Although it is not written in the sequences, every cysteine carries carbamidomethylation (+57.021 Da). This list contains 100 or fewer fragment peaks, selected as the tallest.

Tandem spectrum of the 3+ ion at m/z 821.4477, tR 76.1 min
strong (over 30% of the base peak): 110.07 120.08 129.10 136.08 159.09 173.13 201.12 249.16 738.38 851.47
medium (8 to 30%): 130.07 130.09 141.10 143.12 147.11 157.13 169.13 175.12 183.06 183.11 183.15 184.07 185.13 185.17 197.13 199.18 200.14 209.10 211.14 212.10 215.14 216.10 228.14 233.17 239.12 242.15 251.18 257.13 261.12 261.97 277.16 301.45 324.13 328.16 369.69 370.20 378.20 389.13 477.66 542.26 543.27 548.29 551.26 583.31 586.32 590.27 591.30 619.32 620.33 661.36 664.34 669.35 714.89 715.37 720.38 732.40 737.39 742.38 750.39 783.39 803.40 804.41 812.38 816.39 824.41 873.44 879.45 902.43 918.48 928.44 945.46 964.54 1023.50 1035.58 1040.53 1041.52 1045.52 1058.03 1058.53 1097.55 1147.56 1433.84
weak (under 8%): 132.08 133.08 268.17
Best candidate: LYTNGPLADILQQALLPVVDHAT
Est. probability: 90%
Formula: C112H180N28O34
Precursor error: -0.2 ppm
Backbone bonds with an ion: 9 of 22
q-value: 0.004
Species: Danio rerio
Identified fragments: 110.07 imm H, 136.08 imm Y, 249.16 a(2), 268.17 internal GPL, 277.16 b(2), 324.13 internal DHA, 328.16 y(3), 369.69 y(7)^2, 378.20 b(3), 542.26 y(5), 548.29 internal PVVDH, 619.32 internal PVVDHA, 720.38 y(7)-H2O, 738.38 y(7), 742.38 b(7)-NH3, 851.47 y(8), 928.44 b(9)-NH3, 945.46 b(9), 964.54 y(9), 1035.58 y(10), 1040.53 b(10)-H2O, 1041.52 b(10)-NH3

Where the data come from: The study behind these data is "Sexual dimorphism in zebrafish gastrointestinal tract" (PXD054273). Species of origin: Danio rerio. The digest was prepared with trypsin. Tandem mass spectra were obtained on Q Exactive HF by means of HCD fragmentation.